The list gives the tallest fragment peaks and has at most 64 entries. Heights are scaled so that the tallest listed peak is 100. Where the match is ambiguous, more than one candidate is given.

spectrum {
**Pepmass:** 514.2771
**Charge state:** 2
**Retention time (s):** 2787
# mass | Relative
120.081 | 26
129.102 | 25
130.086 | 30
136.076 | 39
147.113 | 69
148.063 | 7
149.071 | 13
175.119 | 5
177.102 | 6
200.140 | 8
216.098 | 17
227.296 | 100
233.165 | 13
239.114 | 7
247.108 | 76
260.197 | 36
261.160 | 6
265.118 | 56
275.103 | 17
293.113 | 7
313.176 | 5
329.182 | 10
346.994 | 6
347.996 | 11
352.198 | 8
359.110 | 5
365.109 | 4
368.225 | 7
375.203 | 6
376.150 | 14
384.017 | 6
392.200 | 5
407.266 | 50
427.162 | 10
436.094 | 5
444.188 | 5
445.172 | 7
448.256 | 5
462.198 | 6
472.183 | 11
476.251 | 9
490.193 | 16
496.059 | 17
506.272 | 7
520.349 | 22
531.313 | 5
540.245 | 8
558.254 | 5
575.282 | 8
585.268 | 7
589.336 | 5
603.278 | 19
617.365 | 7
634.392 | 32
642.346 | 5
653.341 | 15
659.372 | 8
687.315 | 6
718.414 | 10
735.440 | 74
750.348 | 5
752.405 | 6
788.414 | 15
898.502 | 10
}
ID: EYTNIFLK [0.99]
PTMs: none; Elemental formula: C49H74N10O14; Theoretical neutral mass: 1026.5386 Da; Bond coverage: 7 of 7; Species: Homo sapiens; Precursor neutral mass: 1026.540 Da; Stretches of unproven order: none
Fragment matches: imm(F) = 120.081, y(1)-H2O = 129.102, y(1)-NH3 = 130.086, imm(Y) = 136.076, y(1) = 147.113, internal-TN = 216.098, internal-IF-CO = 233.165, y(2) = 260.197, internal-IF = 261.160, a(2) = 265.118, b(2)-H2O = 275.103, b(2) = 293.113, internal-TNI = 329.182, y(6)++ = 368.225, internal-NIF = 375.203, b(3)-H2O = 376.150, y(3) = 407.266, internal-TNIF = 476.251, b(4)-H2O = 490.193, y(4) = 520.349, b(5)-H2O = 603.278, y(5)-NH3 = 617.365, y(5) = 634.392, y(6)-NH3 = 718.414, y(6) = 735.440, b(6)-H2O = 750.348, y(7) = 898.502

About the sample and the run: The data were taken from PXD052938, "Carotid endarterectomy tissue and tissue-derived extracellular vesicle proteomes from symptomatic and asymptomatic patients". Biological source: Homo sapiens. The sample was digested using trypsin. The instrument was Orbitrap Exploris 480, and the fragmentation method was HCD.